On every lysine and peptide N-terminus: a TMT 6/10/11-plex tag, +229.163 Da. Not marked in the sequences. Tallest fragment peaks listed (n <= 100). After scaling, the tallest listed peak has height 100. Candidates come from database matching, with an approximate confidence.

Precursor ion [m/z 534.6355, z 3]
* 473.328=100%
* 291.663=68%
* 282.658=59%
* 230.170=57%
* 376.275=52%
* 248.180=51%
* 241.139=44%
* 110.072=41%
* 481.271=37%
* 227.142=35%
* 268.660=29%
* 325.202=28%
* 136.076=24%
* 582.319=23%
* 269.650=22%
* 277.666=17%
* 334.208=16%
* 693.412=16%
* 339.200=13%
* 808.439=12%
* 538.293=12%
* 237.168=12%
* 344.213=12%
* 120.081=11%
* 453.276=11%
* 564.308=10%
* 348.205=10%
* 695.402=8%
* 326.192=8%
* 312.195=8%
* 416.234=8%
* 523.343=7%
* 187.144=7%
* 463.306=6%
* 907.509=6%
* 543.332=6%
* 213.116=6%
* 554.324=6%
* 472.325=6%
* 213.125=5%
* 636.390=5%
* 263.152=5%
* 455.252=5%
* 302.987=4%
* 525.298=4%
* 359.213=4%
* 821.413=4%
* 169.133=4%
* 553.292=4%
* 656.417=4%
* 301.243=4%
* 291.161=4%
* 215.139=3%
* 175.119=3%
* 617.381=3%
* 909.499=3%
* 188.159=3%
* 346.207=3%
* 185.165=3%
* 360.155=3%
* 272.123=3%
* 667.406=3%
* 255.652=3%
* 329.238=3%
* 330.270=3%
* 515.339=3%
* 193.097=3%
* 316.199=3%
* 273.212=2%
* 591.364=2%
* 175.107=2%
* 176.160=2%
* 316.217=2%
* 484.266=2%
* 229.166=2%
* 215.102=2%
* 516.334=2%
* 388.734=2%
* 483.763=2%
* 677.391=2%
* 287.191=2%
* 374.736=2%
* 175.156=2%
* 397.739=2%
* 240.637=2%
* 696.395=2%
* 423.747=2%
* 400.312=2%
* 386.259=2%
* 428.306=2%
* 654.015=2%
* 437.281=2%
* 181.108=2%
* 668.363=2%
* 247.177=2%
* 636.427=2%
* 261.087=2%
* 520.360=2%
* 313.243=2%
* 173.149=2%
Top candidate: GGHTLVDGYPK
Posterior probability: 99%
Intensity explained: 62% | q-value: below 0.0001 | Protein: Hemopexin (HPX, F6X1I8) | Residues: 333-343 | Taxon: Equus caballus | Neutral mass: 1600.885 Da
Interpreted peaks:
ion	m/z
immonium H	110.07
immonium Y	136.08
int. TL-CO	187.14
int. VD	215.10
int. TL	215.14
tag ion	230.17
y2++	237.17
b3++	241.14
int. VDG	272.12
b4-H2O++	282.66
b1	287.19
b4++	291.66
a2	316.22
b5-H2O++	339.20
b2	344.21
b5++	348.21
y1	376.28
b6-H2O++	388.73
b6++	397.74
a3	453.28
b7++	455.25
y2	473.33
b3	481.27
b8++	483.76
b8++ 13C	484.27
a4	554.32
b4-H2O	564.31
b4	582.32
y3	636.39
a5	667.41
b5-H2O	677.39
y4	693.41
b5	695.40
y5	808.44
y6	907.51
b7	909.50

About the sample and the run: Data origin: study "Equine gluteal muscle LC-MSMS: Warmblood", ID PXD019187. This sample is of Equus caballus origin. Sample details: strain: Warmblood; material: gluteus medius muscle; mixed groups: myofibrillar myopathy and control horses in one TMT10 set; extract: RIPA buffer protein extract, tryptic peptides. Cleavage enzyme: trypsin. For these measurements the instrument was Q Exactive HF.